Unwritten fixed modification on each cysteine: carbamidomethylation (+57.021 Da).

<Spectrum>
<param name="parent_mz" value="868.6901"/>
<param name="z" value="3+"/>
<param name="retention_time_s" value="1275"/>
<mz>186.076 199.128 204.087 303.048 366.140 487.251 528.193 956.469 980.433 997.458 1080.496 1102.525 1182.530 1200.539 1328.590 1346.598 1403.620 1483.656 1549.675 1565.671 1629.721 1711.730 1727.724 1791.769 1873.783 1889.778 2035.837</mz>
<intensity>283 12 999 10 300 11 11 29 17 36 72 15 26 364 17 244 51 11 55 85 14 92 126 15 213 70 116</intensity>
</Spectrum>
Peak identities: none
Proposed peptide: no confident match
Measured neutral mass: 2603.048 Da

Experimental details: The peptides come from proteins digested with trypsin. The measurements used Q Exactive HF as the mass spectrometer and CID for fragmentation.